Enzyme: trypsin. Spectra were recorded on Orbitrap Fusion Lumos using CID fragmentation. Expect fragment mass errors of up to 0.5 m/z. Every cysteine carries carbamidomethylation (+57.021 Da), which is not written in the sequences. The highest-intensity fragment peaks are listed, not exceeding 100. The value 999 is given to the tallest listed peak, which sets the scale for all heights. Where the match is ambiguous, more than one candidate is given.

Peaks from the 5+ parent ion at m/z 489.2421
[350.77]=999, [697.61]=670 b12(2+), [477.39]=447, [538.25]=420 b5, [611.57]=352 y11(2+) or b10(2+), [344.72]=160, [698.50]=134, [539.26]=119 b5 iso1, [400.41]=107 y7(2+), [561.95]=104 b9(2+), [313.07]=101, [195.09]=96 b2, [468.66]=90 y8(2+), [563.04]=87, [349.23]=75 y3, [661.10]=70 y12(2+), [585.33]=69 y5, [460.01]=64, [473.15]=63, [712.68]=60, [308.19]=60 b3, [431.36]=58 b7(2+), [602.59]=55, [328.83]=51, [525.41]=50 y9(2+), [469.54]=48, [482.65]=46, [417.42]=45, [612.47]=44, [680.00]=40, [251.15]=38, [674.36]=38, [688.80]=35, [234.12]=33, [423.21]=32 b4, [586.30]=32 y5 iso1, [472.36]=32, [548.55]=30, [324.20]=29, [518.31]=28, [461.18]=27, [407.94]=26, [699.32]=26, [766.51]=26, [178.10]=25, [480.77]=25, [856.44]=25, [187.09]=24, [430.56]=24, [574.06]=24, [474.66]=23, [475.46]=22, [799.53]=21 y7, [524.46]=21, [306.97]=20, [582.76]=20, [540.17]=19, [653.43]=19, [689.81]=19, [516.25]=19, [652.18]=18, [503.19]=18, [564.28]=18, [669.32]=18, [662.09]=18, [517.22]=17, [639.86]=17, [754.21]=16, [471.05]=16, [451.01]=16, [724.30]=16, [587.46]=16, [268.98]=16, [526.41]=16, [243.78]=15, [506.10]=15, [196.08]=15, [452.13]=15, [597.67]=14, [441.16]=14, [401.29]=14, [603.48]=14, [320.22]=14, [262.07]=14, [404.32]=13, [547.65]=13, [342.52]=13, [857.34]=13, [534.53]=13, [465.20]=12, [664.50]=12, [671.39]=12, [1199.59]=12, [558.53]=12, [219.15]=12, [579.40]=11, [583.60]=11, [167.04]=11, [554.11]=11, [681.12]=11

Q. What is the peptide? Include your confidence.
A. GHIDDWHNFVGDIHTLVHMAK
Chance of being right: 0.99

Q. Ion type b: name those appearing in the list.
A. b2, b3, b4, b5, b7, b9 and b12.

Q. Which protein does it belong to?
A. Lysophospholipase (L860_04985, A0A9X5R115), residues 124 to 144; it is shared, with other genes numbering 2.